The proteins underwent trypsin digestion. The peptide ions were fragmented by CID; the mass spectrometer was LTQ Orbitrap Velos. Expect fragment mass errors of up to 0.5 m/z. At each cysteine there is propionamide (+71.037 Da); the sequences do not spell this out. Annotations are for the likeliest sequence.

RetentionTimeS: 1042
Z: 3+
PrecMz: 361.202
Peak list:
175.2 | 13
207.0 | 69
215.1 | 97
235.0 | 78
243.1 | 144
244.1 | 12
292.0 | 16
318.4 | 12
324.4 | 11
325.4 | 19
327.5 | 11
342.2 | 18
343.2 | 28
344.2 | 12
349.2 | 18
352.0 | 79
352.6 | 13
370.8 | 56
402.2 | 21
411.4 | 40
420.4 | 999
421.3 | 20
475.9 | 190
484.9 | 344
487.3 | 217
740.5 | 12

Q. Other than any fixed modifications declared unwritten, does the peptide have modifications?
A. None.

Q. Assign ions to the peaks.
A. {"215.1": "a2 or b4 2+", "243.1": "b2", "370.8": "y6 2+", "420.4": "y7 2+", "475.9": "y8-H2O 2+", "484.9": "y8 2+"}

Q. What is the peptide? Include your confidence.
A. IEVSTNYKK (high, 98%)

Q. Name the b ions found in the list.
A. b2.

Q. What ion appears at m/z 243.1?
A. The ion b2 accounts for m/z 243.1: the first 2 residues (IE), charge 1+.

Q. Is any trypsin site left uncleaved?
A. Count: 1. Location: after K8.

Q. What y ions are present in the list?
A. y6, y7 and y8.